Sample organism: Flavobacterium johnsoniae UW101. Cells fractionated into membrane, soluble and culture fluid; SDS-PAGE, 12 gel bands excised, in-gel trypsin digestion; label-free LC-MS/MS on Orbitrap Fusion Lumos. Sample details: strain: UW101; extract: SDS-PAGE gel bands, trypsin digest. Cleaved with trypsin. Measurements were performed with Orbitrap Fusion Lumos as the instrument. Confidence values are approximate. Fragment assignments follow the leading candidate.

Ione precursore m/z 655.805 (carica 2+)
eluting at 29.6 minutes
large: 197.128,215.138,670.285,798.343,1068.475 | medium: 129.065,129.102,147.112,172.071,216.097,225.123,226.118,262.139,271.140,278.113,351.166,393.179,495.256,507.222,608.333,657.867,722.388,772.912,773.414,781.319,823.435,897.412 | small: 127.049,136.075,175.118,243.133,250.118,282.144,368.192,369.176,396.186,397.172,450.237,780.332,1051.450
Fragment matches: 129.10 [y1-H2O], 136.08 [imm(Y)], 147.11 [y1], 172.07 [int. GN], 215.14 [a2], 225.12 [b2-H2O], 243.13 [b2], 250.12 [int. YN-CO], 262.14 [y2], 271.14 [int. GNV], 278.11 [int. YN], 282.14 [b3-H2O], 393.18 [y3], 396.19 [b4-H2O], 397.17 [b4-NH3], 495.26 [b5-H2O], 507.22 [y4], 670.29 [y5], 780.33 [y6-H2O], 781.32 [y6-NH3], 798.34 [y6], 897.41 [y7], 1051.45 [y9-NH3], 1068.48 [y9]
Possible peptides:
#1 EIGNVQYNMDK (99%)
Modifications: none | Molecular formula: C55H87N15O20S | Calculated mass: 1309.5973 Da | Matched intensity: 69% | Protein: Glutamyl-tRNA synthetase (Fjoh_1005, A5FL88) | Location: 827-837 | Measured neutral mass: 1309.595 Da